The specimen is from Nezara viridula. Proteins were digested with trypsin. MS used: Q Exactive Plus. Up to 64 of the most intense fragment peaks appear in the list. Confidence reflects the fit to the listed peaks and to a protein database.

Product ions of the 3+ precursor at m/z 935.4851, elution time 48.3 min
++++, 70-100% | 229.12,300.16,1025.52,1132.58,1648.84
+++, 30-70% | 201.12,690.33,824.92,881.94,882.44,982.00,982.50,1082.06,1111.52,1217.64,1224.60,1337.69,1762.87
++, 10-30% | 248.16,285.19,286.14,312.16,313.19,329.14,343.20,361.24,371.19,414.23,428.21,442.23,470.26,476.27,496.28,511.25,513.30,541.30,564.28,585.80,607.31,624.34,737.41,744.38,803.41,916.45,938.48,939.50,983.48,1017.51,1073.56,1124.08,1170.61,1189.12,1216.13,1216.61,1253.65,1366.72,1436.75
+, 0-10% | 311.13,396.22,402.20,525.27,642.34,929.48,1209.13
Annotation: 248.16 (y(2)); 361.24 (y(3)); 476.27 (y(4)); 607.31 (y(5)); 744.38 (y(6)); 1111.52 (y(9)); 1224.60 (y(10)); 1337.69 (y(11)); 1436.75 (y(12)); 1648.84 (y(14)); 824.92 (y(14)^2); 1762.87 (y(15)); 881.94 (y(15)^2); 938.48 (y(16)^2); 982.00 (y(17)^2); 1025.52 (y(18)^2); 1082.06 (y(19)^2); 1132.58 (y(20)^2); 1189.12 (y(21)^2); 1217.64 (y(22)^2); 229.12 (b(2)); 300.16 (b(3)); 371.19 (b(4)); 428.21 (b(5)); 541.30 (b(6)); 642.34 (b(7)); 1073.56 (y(19)-NH3^2); 1124.08 (y(20)-NH3^2); 1209.13 (y(22)-NH3^2); 624.34 (b(7)-H2O); 737.41 (b(8)-H2O); 201.12 (a(2)); 343.20 (a(4)); 513.30 (a(6)); 312.16 (internal PDV); 313.19 (internal AAGL); 329.14 (internal EAAG); 402.20 (internal SSIN); 882.44 (y(15)^2 13C); 982.50 (y(17)^2 13C)
Putative peptide: VEAAGLTLSSINPDVIIETHHMDITK (0.99)
Mods: none
Molecular formula: C122H202N32O41S
Error: -3.3 ppm
Backbone bonds with an ion: 20 of 25
Source protein: Ubiquitin-like modifier-activating enzyme 5 (NEZAVI_LOCUS3528, A0A9P0GYT0)
Residues: 116-141
Order not fixed by the main ion series: V1-E2, P13-D14, E18-H20, T25-K26